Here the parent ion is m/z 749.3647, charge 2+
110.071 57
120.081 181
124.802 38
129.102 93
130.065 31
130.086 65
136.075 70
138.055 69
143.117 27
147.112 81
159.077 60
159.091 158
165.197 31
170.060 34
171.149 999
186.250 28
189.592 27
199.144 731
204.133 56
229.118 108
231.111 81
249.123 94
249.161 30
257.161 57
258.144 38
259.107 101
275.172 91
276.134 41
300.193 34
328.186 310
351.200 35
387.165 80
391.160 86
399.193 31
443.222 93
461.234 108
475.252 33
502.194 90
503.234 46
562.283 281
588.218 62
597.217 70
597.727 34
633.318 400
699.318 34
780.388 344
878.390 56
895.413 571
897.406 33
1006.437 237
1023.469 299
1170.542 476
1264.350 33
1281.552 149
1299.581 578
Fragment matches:
147.11 y1+ +K
275.17 y2+ +Q
461.23 y3+ +E[+57.0215]
562.28 y4+ +T
633.32 y5+ +A
780.39 y6+ +F
895.41 y7+ +D
1023.47 y8+ +Q
1170.54 y9+ +F
1299.58 y10+ +E
199.14 b2+ +VV
328.19 b3+ +E
475.25 b4+ +F
129.10 y1-H2O+
130.09 y1-NH3+
257.16 y2-H2O+
258.14 y2-NH3+
443.22 y3-H2O+
878.39 y7-NH3+
1006.44 y8-NH3+
503.23 y8-H2O++
171.15 a2+
300.19 a3+
229.12 internal VE
276.13 internal FQ
391.16 internal FQD
120.08 F immonium
Ranking: {"VVEFQDFATE[+57.0215]QK": "90%"}
Modified residues: carbamidomethylation on E10
Calculated mass: 1496.7147 Da
Error: +0.1 ppm
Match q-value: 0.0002
Protein: Large ribosomal subunit protein uL3 (rplC, A5FMY1)

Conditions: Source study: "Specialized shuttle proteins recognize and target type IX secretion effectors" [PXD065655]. Sample from Flavobacterium johnsoniae. The sample: strain: CJ1827 (streptomycin-resistant derivative of ATCC 17061); material: cell lysate; medium: Casitone Yeast Extract (CYE); extract: anti-GFP co-immunoprecipitation after DSSO cross-linking. Digestion of the proteins employed trypsin. These spectra were measured on Q Exactive Plus. Peaks come from MaxQuant's processed lists, in which most multiply charged fragments are given as 1+.